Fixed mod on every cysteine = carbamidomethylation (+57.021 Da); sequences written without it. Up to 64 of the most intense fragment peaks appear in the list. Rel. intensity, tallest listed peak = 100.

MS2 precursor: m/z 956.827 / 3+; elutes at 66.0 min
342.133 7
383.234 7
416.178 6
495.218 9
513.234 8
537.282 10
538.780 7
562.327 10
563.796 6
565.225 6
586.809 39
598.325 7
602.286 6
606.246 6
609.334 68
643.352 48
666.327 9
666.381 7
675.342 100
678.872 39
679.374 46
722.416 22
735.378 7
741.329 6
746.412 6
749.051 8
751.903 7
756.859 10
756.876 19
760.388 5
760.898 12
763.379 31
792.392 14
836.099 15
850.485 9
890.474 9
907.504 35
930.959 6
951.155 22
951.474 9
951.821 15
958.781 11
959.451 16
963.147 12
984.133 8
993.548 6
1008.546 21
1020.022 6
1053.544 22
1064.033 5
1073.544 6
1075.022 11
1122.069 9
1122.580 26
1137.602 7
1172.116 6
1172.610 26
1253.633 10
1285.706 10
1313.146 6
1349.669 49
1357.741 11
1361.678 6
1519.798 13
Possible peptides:
#1 YSIYVHPNVVIAYPDETGQLPEHVK, 99%
Mods: none; Molecular formula: C133H198N32O39; Calculated mass: 2867.4494 Da; Share of listed intensity explained: 72%; Bond coverage: 15 of 24; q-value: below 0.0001; Order not fixed by the main ion series: Y1-V5, P7-V9, P14-D15, P21-E22, H23-V24
Peak identities: y3 = 383.234, y5 = 609.334, y6 = 722.416, y7 = 850.485, y8 = 907.504, y9 = 1008.546, y10 = 1137.602, y12 = 1349.669, y12^2+ = 675.342, y13^2+ = 756.876, y14^2+ = 792.392, y19^2+ = 1053.544, y20^2+ = 1122.069, b6 = 763.379, b9 = 1073.544, b9^2+ = 537.282, b10 = 1172.610, b10^2+ = 586.809, b11 = 1285.706, b11^2+ = 643.352, b12^2+ = 678.872, b13 = 1519.798, b13^2+ = 760.388, b16^2+ = 930.959, b24^2+ = 1361.678, y8-NH3 = 890.474, y12-H2O^2+ = 666.327, b13-NH3^2+ = 751.903, a6 = 735.378, p-NH3^3+ = 951.155, int(PDE) = 342.133, int(ETGQ) = 416.178, b12^2+ isotope = 679.374

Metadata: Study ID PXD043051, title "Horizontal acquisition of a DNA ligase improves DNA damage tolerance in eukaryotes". Material from Adineta vaga was analysed. Sample details: material: whole animal soluble protein extract. Proteolytic enzyme: trypsin. Instrument: timsTOF Pro.